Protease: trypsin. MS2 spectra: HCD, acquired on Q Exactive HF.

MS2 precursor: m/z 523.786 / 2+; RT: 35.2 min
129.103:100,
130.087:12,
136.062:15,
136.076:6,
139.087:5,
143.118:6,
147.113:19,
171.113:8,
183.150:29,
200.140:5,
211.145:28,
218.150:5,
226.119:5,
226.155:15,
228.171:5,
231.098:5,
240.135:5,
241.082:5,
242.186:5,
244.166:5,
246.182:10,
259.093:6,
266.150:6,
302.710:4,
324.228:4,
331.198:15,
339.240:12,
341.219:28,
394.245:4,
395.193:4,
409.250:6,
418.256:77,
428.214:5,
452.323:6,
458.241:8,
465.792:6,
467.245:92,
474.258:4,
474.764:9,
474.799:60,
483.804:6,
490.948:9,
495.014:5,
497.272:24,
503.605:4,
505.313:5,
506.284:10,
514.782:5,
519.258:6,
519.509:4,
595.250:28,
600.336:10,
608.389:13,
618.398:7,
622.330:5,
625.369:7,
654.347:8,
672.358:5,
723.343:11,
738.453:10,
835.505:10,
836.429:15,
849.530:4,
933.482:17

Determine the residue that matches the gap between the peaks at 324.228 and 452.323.
Observed difference: 128.095. Matching residue: lysine (K). Residue mass: 128.095.

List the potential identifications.
- IPLKPS(ph)PSK, very strong, 98%

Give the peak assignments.
147.113 [y1], 331.198 [y3], 595.250 [y5], 723.343 [y6], 836.429 [y7], 933.482 [y8], 467.245 [y8++], 211.145 [b2], 324.228 [b3], 452.323 [b4], 129.103 [y1-H2O], 130.087 [y1-NH3], 497.272 [y5-H3PO4], 625.369 [y6-H3PO4], 738.453 [y7-H3PO4], 835.505 [y8-H3PO4], 418.256 [y8-H3PO4++], 458.241 [y8-H2O++], 218.150 [b4-NH3++], 618.398 [b6-H3PO4], 183.150 [a2], 474.799 [precursor-H3PO4++], 514.782 [precursor-H2O++], 226.155 [internal KP], 242.186 [internal LK], 339.240 [internal PLK]